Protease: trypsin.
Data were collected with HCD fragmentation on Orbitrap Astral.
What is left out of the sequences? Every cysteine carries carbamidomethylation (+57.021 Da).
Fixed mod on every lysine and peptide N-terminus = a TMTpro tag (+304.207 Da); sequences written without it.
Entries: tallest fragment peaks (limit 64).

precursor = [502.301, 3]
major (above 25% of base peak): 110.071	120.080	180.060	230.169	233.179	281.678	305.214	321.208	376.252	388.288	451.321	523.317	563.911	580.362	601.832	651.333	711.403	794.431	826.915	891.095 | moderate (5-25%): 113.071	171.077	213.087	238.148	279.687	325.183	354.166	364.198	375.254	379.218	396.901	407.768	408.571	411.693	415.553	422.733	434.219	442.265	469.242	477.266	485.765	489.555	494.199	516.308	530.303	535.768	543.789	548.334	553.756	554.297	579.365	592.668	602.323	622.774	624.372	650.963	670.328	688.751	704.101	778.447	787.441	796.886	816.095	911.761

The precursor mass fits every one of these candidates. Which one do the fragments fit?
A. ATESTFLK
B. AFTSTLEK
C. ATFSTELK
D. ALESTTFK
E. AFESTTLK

Result: B, AFTSTLEK. How many b and y ions does each candidate match? 3 for A, 6 for B, 4 for C, 2 for D and 3 for E.

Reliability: very high
Annotated peaks:
m/z 451.321: y1+ +K
m/z 580.362: y2+ +E
m/z 376.252: b1+ +A
m/z 523.317: b2+ +F
m/z 624.372: b3+ +T
m/z 711.403: b4+ +S
m/z 281.678: y2-H2O++
m/z 794.431: b5-H2O+
m/z 120.080: imm(F)
m/z 305.214: tag ion